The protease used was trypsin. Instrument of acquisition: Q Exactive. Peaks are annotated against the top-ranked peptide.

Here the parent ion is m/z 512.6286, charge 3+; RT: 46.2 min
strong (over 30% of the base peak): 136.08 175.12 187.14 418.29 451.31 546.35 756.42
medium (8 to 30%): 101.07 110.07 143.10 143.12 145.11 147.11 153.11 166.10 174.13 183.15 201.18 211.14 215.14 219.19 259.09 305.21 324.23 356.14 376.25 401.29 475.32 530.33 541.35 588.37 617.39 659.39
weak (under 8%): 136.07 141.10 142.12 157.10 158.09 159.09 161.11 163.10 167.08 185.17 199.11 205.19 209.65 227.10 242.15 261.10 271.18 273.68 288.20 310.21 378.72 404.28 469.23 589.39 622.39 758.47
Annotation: 175.12 y1, 288.20 y2, 401.29 y3, 530.33 y4, 756.42 y6, 378.72 y6^2+, 418.29 b1, 546.35 b2, 617.39 b3, 158.09 y1-NH3, 271.18 y2-NH3, 589.39 a3, 356.14 internal PEE, 469.23 internal PEEL, 101.07 Imm-Q, 136.08 Imm-Y
Putative peptide: [iTRAQ8plex]-LQAYPEELIR 99%
Modifications: an iTRAQ 8-plex tag on the N-terminus
Molecular formula: C63[13C]7H114N17[15N]O20
Calculated mass: 1534.8662 Da
Error: -1.4 ppm
Backbone bonds with an ion: 8 of 9
Measured neutral mass: 1534.864 Da
Residues the ladder does not order: P5-E6